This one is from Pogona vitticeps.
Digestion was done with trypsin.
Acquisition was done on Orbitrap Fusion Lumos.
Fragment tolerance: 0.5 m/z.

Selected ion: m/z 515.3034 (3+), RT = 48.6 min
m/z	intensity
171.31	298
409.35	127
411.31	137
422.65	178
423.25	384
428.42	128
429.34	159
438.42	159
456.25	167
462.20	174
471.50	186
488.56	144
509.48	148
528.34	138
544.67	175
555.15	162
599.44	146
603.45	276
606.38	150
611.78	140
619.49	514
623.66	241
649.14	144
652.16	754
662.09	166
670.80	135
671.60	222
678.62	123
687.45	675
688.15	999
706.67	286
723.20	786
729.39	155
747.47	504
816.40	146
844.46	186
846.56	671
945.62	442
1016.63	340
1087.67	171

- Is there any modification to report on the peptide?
  No modification to report.

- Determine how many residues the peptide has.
  Residue count: 16.

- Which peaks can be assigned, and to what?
  409.35 y3 +FSR, 619.49 y5 +PI, 747.47 y6 +K, 846.56 y7 +V, 945.62 y8 +V, 1016.63 y9 +A, 1087.67 y10 +A, 544.67 y10(2+), 623.66 y12(2+) +GT, 652.16 y13(2+) +G, 687.45 y14(2+) +A, 723.20 y15(2+) +A, 528.34 b7, 599.44 b8 +A, 729.39 y6-H2O, 678.62 y14-H2O(2+)

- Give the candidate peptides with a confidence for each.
  VAAGGTAAVVKPIFSR (0.99)

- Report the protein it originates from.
  NADH dehydrogenase [ubiquinone] 1 alpha subcomplex subunit 6 (NDUFA6, A0A6J0T871), residues 9 to 24.

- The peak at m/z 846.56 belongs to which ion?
  m/z 846.56 = y7; the last 7 residues (VKPIFSR), charge 1+.

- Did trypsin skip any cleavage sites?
  The peptide contains none.

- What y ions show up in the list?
  y3, y5, y6, y7, y8, y9, y10, y12, y13, y14 and y15.